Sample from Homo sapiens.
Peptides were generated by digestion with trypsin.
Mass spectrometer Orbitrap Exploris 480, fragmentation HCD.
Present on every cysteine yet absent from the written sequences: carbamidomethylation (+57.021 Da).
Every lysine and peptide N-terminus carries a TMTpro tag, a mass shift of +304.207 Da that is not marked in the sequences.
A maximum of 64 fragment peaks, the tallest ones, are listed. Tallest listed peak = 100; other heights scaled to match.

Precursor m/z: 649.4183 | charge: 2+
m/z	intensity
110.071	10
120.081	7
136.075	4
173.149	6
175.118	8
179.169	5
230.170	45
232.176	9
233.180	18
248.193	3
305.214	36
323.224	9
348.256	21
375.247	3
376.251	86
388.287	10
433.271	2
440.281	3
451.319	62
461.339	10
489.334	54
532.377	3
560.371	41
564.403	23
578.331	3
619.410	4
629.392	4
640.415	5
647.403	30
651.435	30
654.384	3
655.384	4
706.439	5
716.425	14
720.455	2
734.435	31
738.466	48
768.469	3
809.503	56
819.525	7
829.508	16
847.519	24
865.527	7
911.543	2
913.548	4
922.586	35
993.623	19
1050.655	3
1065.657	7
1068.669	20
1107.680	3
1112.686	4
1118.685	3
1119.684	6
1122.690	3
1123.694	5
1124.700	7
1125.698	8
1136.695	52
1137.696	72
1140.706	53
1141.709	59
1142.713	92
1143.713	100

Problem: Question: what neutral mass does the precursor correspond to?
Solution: A neutral mass of 1296.822 Da follows from (m/z − 1.00728) × 2.

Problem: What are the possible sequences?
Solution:
#1 AIASSLK [confident]

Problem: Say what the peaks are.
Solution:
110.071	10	none
120.081	7	none
136.075	4	none
173.149	6	none
175.118	8	none
179.169	5	none
230.170	45	none
232.176	9	none
233.180	18	none
248.193	3	none
305.214	36	cleaved tag
323.224	9	none
348.256	21	a1
375.247	3	none
376.251	86	b1
388.287	10	none
433.271	2	none
440.281	3	none
451.319	62	y1
461.339	10	a2
489.334	54	b2
532.377	3	a3
560.371	41	b3
564.403	23	y2
578.331	3	none
619.410	4	a4
629.392	4	b4-18
640.415	5	precursor-18^2
647.403	30	b4
651.435	30	y3
654.384	3	none
655.384	4	none
706.439	5	a5
716.425	14	b5-18
720.455	2	y4-18
734.435	31	b5
738.466	48	y4
768.469	3	none
809.503	56	y5
819.525	7	a6
829.508	16	b6-18
847.519	24	b6
865.527	7	none
911.543	2	none
913.548	4	none
922.586	35	y6
993.623	19	none
1050.655	3	none
1065.657	7	none
1068.669	20	none
1107.680	3	none
1112.686	4	none
1118.685	3	none
1119.684	6	none
1122.690	3	none
1123.694	5	none
1124.700	7	none
1125.698	8	none
1136.695	52	none
1137.696	72	none
1140.706	53	none
1141.709	59	none
1142.713	92	none
1143.713	100	none